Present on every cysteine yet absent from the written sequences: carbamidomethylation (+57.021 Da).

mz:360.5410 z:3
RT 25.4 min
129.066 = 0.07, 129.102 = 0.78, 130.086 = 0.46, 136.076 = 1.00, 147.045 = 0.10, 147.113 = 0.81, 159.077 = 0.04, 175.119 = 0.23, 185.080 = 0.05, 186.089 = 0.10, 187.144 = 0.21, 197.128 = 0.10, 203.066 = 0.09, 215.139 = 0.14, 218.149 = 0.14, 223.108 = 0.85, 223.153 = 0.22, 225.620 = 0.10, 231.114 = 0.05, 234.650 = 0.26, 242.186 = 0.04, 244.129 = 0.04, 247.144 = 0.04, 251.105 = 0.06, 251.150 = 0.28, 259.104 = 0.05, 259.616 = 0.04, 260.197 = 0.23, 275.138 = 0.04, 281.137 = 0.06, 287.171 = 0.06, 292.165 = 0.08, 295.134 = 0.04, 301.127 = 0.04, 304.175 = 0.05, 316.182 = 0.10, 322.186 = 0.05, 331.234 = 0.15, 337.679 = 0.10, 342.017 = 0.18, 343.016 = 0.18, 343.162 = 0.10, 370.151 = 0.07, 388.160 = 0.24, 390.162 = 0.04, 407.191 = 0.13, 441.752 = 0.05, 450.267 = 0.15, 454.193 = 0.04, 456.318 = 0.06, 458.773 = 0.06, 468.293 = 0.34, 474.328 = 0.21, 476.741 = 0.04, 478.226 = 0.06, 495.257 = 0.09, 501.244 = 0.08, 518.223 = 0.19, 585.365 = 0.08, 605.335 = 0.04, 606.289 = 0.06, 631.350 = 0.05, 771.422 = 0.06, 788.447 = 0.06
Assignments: 129.102 (y1-H2O); 130.086 (y1-NH3); 136.076 (imm. Y); 147.113 (y1); 242.186 (y2-H2O); 260.197 (y2); 275.138 (b2-NH3); 292.165 (b2); 295.134 (b5-NH3 2+); 390.162 (b3-NH3); 407.191 (b3); 450.267 (y8-NH3 2+); 456.318 (y4-H2O); 458.773 (y8 2+); 474.328 (y4); 478.226 (b4); 585.365 (y5-NH3); 606.289 (b5); 771.422 (y7-NH3); 788.447 (y7)
First choice: YKDAQLTLK
Certainty: 99%
Formula: C49H82N12O15 | Precursor error: -1.0 ppm | Backbone bonds with an ion: 7 of 8 | Protein: Apolipoprotein Ba (apoba, A0A8C4DSJ0) | Location: 1541-1549 | Protein's organism: Dicentrarchus labrax | Order not fixed by the main ion series: L6-T7

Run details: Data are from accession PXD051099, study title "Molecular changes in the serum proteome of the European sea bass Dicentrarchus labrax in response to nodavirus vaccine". The sample derives from Dicentrarchus labrax. Proteins were cut into peptides with trypsin. Measured on Orbitrap Exploris 480.